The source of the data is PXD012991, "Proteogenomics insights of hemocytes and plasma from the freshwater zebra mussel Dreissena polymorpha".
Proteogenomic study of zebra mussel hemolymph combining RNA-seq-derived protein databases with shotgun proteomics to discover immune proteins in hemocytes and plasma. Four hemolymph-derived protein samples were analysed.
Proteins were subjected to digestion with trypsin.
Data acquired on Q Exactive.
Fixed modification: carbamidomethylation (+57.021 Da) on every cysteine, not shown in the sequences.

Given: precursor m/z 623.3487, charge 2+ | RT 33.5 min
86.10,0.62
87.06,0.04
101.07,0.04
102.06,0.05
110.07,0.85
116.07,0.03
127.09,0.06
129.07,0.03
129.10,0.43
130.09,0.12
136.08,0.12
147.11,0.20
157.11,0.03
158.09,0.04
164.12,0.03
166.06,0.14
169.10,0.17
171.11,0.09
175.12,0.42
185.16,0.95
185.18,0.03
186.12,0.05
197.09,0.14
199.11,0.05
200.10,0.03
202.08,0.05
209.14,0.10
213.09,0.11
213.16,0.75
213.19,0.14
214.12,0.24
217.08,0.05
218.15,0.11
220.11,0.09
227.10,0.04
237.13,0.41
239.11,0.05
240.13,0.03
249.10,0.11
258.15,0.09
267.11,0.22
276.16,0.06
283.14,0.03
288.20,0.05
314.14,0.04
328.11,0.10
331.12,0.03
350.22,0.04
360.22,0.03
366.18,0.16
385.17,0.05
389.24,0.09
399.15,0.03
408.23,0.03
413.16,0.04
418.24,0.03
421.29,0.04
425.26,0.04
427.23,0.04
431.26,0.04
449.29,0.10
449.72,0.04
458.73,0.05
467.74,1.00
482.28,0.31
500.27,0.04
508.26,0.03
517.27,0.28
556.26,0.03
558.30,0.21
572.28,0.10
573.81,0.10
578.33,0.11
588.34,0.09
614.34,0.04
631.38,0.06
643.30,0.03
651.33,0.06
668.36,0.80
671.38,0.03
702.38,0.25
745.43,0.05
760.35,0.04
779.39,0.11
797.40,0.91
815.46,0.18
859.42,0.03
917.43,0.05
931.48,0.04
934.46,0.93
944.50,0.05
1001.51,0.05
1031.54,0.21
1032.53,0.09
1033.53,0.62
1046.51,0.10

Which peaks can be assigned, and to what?
175.12 = y(1) +R, 288.20 = y(2) +L, 425.26 = y(3) +H, 482.28 = y(4) +G, 668.36 = y(5) +W, 797.40 = y(6) +E, 934.46 = y(7) +H, 467.74 = y(7)^2, 1033.53 = y(8) +V, 517.27 = y(8)^2, 573.81 = y(9)^2 +I, 213.16 = b(2) +VI, 449.29 = b(4) +VH, 578.33 = b(5) +E, 157.11 = y(1)-18, 158.09 = y(1)-17, 408.23 = y(3)-17, 651.33 = y(5)-17, 779.39 = y(6)-18, 917.43 = y(7)-17, 458.73 = y(7)-18^2, 508.26 = y(8)-18^2, 185.16 = a(2), 421.29 = a(4), 614.34 = p-18^2, 209.14 = internal VH-28, 237.13 = internal VH, 239.11 = internal HE-28, 249.10 = internal HE-18, 267.11 = internal HE, 350.22 = internal IVH, 366.18 = internal VHE, 86.10 = immonium L/I, 102.06 = immonium E, 110.07 = immonium H

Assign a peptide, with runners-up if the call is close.
VIVHEWGHLR (99%)